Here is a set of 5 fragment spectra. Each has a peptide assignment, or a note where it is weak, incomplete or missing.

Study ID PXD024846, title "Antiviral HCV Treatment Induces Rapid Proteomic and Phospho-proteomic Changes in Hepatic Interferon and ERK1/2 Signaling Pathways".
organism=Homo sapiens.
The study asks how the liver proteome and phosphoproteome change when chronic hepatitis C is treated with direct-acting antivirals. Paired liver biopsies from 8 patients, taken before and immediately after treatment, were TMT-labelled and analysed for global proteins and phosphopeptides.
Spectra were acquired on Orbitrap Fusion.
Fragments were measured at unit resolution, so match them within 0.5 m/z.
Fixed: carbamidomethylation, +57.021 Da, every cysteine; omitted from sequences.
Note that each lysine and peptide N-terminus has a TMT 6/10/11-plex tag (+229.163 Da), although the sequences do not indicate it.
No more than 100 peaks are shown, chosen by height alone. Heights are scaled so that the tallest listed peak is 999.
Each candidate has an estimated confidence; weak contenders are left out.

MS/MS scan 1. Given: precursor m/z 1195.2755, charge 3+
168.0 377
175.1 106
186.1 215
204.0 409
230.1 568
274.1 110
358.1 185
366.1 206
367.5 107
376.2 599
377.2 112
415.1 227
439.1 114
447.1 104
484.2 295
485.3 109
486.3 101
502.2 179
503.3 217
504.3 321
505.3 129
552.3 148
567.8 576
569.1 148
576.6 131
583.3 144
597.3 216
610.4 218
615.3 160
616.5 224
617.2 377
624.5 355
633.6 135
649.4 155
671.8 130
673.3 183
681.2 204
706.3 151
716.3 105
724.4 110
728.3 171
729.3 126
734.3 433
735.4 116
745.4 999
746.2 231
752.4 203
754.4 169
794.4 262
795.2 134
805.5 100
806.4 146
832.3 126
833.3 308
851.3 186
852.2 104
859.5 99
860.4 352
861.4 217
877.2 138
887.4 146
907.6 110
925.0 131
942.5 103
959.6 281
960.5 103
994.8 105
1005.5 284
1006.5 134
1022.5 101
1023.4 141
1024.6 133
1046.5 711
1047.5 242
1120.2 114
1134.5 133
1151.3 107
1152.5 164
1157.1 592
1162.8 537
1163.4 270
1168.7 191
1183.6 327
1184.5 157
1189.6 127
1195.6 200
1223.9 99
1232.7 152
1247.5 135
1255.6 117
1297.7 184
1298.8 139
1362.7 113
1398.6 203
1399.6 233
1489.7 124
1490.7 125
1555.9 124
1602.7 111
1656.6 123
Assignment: QGS[+79.9663]LHVGDEILEINGTNVTNHSVDQLQK
Certainty: 95%
Mods: phosphorylation on S3; Molecular formula: C144[13C]8H250N41[15N]2O54P; Share of listed intensity explained: 54%; Backbone bonds with an ion: 17 of 27; Organism: Homo sapiens; Order not shown by the fragments: S3-H5, V6-D8, E9-I10, L11-E12, N14-T16, N17-V18, Q25-L26
Fragment assignments: 358.1 = b1, 376.2 = y1, 377.2 = y1 iso1, 415.1 = b2, 484.2 = b3-H3PO4, 485.3 = b3-H3PO4 iso1, 503.3 = b8-H3PO4^2, 504.3 = y2, 505.3 = y2 iso1, 552.3 = b8^2, 567.8 = b9-H3PO4^2, 597.3 = b4-H3PO4, 617.2 = y3 or b9^2, 624.5 = b10-H3PO4^2, 649.4 = y9^2, 673.3 = b10^2, 734.3 = b5-H3PO4, 735.4 = b5-H3PO4 iso1, 745.4 = y4, 746.2 = y4 iso1, 794.4 = b12^2, 806.4 = y12^2, 832.3 = b5, 860.4 = y5, 861.4 = y5 iso1, 887.4 = b15-H3PO4^2, 942.5 = y15^2, 959.6 = y6, 960.5 = y6 iso1, 1005.5 = b8-H3PO4, 1006.5 = b8-H3PO4 iso1, 1046.5 = y7, 1047.5 = y7 iso1, 1120.2 = y18^2, 1134.5 = b9-H3PO4, 1162.8 = precursor-H3PO4^3, 1183.6 = y8, 1184.5 = y8 iso1, 1297.7 = y9, 1362.7 = b23^2, 1398.6 = y10, 1489.7 = b12-H3PO4, 1490.7 = b12-H3PO4 iso1, 1555.9 = b27-H3PO4^2, 1602.7 = b13-H3PO4

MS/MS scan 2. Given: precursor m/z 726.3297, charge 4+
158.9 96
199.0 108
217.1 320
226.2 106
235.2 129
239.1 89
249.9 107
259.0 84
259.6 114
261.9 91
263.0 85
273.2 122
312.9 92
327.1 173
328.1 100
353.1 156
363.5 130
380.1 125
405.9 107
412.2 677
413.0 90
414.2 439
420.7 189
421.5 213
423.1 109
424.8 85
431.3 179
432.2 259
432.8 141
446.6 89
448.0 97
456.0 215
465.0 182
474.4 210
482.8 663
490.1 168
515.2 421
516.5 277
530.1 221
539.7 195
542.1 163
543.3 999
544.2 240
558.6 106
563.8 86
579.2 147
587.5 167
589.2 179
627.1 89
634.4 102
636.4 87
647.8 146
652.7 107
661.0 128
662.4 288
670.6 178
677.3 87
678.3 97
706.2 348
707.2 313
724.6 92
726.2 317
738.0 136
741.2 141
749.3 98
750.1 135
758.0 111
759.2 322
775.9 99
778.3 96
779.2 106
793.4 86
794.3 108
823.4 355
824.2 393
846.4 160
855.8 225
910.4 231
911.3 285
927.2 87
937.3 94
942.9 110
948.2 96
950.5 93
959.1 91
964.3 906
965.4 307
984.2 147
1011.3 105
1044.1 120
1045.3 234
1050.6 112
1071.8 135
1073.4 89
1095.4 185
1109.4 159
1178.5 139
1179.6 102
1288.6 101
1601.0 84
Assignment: ALEYSNGIFDCQS[+79.9663]PTSPFM[+15.9949]GSLR
Certainty: 80%
Lower-ranked matches: ALEYSNGIFDCQSPTS[+79.9663]PFM[+15.9949]GSLR (confidence 10%); ALEYSNGIFDCQSPT[+79.9663]SPFM[+15.9949]GSLR (confidence 10%)
The site of the modification is ambiguous.
Organism: Homo sapiens
Fragment assignments for the leading candidate: 217.1 = y4^2, 273.2 = a1, 412.2 = y7^2, 414.2 = b2, 432.2 = y4, 482.8 = b7^2, 515.2 = a3, 543.3 = b3, 544.2 = b3 iso1, 579.2 = y5, 589.2 = y11-H3PO4^2, 678.3 = a4, 706.2 = b4, 793.4 = b5, 823.4 = y7, 910.4 = y8, 937.3 = b14-H2O^2, 948.2 = b15-H3PO4^2, 964.3 = b7, 965.4 = b7 iso1, 1011.3 = y9

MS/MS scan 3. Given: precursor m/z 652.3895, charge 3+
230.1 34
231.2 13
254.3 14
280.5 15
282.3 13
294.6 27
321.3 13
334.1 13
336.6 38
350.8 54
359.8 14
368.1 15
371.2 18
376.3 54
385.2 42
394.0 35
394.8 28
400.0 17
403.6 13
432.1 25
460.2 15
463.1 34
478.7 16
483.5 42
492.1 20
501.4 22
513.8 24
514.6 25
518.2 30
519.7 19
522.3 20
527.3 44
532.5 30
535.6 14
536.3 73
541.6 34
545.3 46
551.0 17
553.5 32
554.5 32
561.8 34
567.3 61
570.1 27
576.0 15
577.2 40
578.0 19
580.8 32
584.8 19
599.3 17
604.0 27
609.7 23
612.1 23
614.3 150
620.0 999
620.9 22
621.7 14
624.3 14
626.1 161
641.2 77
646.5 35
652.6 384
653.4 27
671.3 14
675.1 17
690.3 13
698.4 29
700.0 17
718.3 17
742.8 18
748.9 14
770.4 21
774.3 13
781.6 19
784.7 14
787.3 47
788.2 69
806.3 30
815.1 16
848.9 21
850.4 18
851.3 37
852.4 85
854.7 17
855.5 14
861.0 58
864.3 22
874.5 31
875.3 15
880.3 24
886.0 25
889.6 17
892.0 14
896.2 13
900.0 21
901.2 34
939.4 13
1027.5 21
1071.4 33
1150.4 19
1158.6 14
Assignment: KLS[+79.9663]LTSPLNSK
Certainty: 90%
Mods: phosphorylation on S3; Molecular formula: C76[13C]12H155N17[15N]3O26P; Share of listed intensity explained: 28%; Backbone bonds with an ion: 4 of 10; Organism: Homo sapiens; Order not shown by the fragments: K1-T5, P7-L8, S10-K11
Fragment assignments: 463.1 = y2, 577.2 = y3, 578.0 = y3 iso1, 620.0 = precursor-H3PO4^3, 787.3 = y5, 874.5 = y6, 875.3 = y6 iso1

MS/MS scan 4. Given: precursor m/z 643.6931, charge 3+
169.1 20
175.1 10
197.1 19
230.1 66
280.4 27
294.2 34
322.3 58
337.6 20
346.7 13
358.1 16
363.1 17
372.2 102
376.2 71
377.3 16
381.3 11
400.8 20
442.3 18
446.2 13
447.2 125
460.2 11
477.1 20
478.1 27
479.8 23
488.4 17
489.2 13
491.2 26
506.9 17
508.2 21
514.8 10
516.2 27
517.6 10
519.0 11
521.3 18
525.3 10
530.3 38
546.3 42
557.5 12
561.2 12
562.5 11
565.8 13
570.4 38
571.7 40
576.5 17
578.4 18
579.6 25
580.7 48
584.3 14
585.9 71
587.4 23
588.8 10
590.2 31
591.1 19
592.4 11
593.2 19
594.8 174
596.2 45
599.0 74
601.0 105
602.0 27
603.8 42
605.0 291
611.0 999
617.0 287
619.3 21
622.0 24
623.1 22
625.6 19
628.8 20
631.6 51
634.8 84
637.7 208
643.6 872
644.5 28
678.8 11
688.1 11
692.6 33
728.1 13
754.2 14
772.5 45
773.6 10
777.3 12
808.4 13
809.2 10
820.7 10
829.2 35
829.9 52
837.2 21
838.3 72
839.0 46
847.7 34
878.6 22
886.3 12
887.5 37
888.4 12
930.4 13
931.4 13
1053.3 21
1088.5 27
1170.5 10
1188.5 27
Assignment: KSS[+79.9663]GTGTEPVAK
Certainty: 80%
Lower-ranked matches: KS[+79.9663]SGTGTEPVAK (confidence 10%)
The site of the modification is ambiguous.
Organism: Homo sapiens
Fragment assignments for the leading candidate: 294.2 = b1^2, 322.3 = y4^2, 337.6 = b2^2, 372.2 = b3-H3PO4^2, 376.2 = y1, 377.3 = y1 iso1, 400.8 = b4-H3PO4^2, 447.2 = y2, 479.8 = b6-H3PO4^2, 516.2 = y8^2, 530.3 = b7-H3PO4^2, 546.3 = y3, 587.4 = b1, 594.8 = b8-H3PO4^2, 611.0 = precursor-H3PO4^3, 634.8 = b8-H2O^2, 637.7 = precursor-H2O^3, 772.5 = y5, 773.6 = y5 iso1, 1188.5 = b8-H3PO4

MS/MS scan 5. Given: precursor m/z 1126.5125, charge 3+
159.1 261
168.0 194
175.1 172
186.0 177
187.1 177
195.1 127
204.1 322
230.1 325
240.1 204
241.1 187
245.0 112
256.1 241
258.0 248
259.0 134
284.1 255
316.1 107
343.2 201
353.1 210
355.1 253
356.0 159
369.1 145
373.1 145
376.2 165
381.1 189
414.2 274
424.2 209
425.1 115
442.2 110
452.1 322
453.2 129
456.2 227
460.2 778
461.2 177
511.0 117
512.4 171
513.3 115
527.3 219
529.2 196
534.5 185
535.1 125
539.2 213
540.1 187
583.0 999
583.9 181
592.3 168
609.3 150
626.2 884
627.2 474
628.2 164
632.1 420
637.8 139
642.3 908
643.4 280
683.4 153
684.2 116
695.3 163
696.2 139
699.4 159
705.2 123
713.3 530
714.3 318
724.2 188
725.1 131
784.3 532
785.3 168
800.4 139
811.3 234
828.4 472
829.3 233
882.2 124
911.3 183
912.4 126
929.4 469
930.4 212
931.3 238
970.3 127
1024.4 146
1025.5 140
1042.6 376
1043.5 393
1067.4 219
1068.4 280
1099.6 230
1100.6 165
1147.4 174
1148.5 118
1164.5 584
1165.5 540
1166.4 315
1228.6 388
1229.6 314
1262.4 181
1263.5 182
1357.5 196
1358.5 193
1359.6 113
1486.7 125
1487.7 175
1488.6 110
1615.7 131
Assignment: LALDGETLGEEEQEDEQPPWASPS[+79.9663]PTSR
Certainty: 90%
Mods: phosphorylation on S24; Molecular formula: C138[13C]4H219N35[15N]O57P; Share of listed intensity explained: 57%; Backbone bonds with an ion: 19 of 27; Organism: Homo sapiens; Order not shown by the fragments: Q13-Q17, W20-A21, P25-S27
Fragment assignments: 159.1 = W immonium, 175.1 = y1, 245.0 = y2-NH3, 343.2 = b1, 414.2 = b2, 442.2 = y4-H2O, 460.2 = y4, 461.2 = y4 iso1, 527.3 = b3, 529.2 = y5-H3PO4, 583.0 = y11-H3PO4^2 or y10^2, 626.2 = y6-H3PO4, 627.2 = y5, 628.2 = y5 iso1, 642.3 = b4, 643.4 = b4 iso1, 699.4 = b5, 713.3 = y7-H3PO4, 714.3 = y7-H3PO4 iso1, 724.2 = y6, 784.3 = y8-H3PO4, 785.3 = y8-H3PO4 iso1, 800.4 = a6, 811.3 = y7, 828.4 = b6, 829.3 = b6 iso1, 882.2 = y8 or y15^2, 929.4 = b7, 930.4 = b7 iso1, 1042.6 = b8, 1067.4 = y10-H3PO4, 1068.4 = y9, 1099.6 = b9, 1100.6 = b9 iso1, 1147.4 = y10-H2O, 1148.5 = y10-H2O iso1, 1164.5 = y11-H3PO4, 1165.5 = y10, 1166.4 = y10 iso1, 1228.6 = b10, 1229.6 = b10 iso1, 1262.4 = y11, 1486.7 = b12